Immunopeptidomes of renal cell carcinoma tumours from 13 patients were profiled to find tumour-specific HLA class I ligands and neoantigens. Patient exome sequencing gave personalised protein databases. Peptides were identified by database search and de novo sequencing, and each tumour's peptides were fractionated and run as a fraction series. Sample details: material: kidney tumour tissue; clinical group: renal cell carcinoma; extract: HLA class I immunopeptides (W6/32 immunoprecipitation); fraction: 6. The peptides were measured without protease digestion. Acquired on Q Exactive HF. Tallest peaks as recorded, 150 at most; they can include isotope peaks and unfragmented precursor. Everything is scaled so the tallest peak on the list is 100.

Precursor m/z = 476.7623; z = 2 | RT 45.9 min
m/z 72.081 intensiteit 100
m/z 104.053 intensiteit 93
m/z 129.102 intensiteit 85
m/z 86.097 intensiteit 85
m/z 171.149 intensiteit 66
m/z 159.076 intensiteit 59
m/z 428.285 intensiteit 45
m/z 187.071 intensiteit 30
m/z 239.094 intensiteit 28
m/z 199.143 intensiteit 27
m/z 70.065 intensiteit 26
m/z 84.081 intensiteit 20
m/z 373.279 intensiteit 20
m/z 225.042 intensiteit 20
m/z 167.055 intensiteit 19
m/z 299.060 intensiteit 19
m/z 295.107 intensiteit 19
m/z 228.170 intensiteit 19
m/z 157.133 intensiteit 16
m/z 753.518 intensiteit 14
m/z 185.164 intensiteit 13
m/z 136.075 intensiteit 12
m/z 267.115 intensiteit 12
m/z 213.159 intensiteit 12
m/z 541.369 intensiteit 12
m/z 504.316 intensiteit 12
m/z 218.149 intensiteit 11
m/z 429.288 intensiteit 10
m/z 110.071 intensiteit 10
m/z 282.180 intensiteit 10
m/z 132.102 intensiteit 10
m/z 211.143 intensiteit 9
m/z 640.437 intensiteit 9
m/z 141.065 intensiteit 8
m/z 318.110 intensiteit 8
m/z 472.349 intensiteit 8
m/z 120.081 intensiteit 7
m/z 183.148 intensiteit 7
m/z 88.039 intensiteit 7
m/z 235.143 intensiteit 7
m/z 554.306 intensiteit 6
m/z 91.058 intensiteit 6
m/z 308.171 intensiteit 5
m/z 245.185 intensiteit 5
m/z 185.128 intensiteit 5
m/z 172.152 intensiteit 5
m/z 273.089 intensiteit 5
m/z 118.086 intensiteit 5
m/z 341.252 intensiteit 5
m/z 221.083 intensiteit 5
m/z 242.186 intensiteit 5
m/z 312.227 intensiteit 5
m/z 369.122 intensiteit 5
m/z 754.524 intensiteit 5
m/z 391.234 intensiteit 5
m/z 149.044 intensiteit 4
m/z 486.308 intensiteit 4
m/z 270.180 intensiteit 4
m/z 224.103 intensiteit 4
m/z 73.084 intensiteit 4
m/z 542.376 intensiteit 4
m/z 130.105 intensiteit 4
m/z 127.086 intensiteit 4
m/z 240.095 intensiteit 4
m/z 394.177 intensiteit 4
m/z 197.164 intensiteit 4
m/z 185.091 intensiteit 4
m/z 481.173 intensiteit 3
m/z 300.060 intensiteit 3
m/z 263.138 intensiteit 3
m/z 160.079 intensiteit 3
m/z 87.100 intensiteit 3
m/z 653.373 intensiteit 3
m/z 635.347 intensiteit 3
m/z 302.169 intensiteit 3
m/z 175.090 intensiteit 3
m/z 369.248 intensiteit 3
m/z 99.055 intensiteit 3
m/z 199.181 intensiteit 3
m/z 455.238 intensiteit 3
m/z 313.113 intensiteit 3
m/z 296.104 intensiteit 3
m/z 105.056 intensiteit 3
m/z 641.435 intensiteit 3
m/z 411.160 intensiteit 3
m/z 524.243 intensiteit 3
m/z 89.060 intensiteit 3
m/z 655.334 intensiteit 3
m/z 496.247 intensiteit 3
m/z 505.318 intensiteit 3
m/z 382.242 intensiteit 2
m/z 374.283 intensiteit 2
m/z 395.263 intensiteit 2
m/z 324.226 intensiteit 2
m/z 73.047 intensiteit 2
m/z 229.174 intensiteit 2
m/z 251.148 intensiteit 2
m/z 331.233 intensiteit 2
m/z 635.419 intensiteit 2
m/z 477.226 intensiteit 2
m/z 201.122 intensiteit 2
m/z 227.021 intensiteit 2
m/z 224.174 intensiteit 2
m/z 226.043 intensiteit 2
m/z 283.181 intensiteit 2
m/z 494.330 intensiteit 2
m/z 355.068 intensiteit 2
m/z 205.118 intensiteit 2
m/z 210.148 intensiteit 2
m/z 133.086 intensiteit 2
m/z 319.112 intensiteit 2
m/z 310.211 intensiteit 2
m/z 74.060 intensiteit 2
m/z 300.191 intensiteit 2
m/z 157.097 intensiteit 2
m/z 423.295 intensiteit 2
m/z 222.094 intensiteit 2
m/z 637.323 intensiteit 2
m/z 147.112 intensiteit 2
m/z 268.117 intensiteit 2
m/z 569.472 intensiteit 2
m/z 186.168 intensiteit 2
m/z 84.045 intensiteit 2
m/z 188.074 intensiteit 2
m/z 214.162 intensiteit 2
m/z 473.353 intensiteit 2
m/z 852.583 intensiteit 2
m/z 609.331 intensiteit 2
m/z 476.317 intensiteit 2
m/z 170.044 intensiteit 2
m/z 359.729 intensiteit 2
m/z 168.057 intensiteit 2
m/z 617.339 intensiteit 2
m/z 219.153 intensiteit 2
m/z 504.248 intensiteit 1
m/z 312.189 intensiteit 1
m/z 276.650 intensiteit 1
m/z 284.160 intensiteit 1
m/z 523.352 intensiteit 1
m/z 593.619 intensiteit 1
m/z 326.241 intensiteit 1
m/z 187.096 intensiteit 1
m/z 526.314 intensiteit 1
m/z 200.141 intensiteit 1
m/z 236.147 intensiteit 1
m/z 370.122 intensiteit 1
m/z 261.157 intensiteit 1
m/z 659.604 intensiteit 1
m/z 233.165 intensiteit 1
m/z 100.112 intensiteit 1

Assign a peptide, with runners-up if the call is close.
DAMYVKLI
Confidence: 0.95

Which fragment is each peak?
132.10 → y1
245.19 → y2
373.28 → y3
472.35 → y4
187.07 → b2
318.11 → b3
481.17 → b4
88.04 → a1
159.08 → a2
341.25 → internal-VKL
391.23 → internal-YVK
394.18 → internal-MYV
504.32 → internal-YVKL
72.08 → imm V
84.08 → imm K-NH3
86.10 → imm L/I
104.05 → imm M
136.08 → imm Y
73.08 → imm V M+1
87.10 → imm L/I M+1
105.06 → imm M M+1
160.08 → a2 M+1
188.07 → b2 M+1
319.11 → b3 M+1
374.28 → y3 M+1
473.35 → y4 M+1
505.32 → internal-YVKL M+1

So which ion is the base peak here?
The identity of the m/z 72.081 peak is imm V: the immonium ion of valine.

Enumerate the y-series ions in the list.
y1, y2, y3 and y4.

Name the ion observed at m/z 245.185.
m/z 245.185 corresponds to y2, i.e. the last 2 residues (LI), charge 1+.

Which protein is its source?
Elongin-C (ELOC, Q15369), residues 15 to 22.